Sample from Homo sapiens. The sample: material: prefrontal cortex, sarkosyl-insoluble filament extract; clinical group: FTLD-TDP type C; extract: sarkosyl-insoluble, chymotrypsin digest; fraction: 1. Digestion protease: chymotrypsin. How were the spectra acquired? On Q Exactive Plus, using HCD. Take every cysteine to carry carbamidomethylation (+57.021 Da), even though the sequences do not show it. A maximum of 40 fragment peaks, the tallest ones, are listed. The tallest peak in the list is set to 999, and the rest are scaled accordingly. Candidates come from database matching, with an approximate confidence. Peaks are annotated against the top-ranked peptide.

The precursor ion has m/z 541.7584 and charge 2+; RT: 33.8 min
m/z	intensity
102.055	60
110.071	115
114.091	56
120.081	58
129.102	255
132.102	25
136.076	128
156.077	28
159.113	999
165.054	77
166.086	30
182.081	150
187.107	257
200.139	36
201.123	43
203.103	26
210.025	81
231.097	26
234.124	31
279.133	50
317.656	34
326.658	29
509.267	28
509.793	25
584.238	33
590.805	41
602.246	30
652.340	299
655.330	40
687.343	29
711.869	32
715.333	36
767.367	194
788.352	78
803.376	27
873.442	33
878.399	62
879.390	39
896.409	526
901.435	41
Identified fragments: y1 182.081, y5 652.340, y6 767.367, y7 896.409, b2 187.107, b7 788.352, b8 901.435, y7-H2O 878.399, y7-NH3 879.390, a2 159.113, a8 873.442, immonium E 102.055, immonium Y 136.076
Ranking: {"SVEDSRNLY": "confident"}
Mods: none
Theoretical neutral mass: 1081.5040 Da
Cleavages seen: 5 of 8
Residues the ladder does not order: S1-V2, S5-N7